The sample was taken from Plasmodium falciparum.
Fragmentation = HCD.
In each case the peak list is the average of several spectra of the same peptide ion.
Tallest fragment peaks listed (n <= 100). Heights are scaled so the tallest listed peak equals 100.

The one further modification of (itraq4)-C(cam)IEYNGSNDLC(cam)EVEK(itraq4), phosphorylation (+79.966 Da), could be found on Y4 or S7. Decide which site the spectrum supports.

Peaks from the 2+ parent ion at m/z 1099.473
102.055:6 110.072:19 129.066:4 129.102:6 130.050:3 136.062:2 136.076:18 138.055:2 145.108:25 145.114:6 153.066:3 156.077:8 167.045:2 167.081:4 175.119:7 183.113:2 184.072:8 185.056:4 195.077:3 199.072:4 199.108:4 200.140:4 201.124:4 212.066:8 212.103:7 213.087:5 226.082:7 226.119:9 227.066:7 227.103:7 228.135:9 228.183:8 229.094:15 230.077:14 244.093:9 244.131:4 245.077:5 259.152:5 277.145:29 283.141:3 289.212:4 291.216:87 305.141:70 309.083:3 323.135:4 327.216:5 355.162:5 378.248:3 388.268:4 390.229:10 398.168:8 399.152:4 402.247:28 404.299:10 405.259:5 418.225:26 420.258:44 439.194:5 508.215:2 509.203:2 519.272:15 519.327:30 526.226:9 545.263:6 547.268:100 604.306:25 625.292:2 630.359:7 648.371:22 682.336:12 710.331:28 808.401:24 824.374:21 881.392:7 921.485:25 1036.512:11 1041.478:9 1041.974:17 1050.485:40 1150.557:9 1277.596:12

What is seen for b4 at 710.331, b5 at 824.374 and b6 at 881.392 fits S7 and does not fit Y4. Modification site S7, peptide (itraq4)-C(cam)IEYNGS(ph)NDLC(cam)EVEK(itraq4).

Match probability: 99%
Interpreted peaks:
ion	m/z
imm E	102.055
imm Y	136.076
whole tag	145.108
int(ND)	230.077
a1	277.145
y1	291.216
b1	305.141
a2	390.229
y2-H2O	402.247
b2	418.225
y2	420.258
a3	519.272
y3	519.327
b3	547.268
y4-H2O	630.359
y4	648.371
a4	682.336
b4	710.331
y5	808.401
b5	824.374
b6	881.392
y6	921.485
y7	1036.512
p-H3PO4 2+	1050.485
y8	1150.557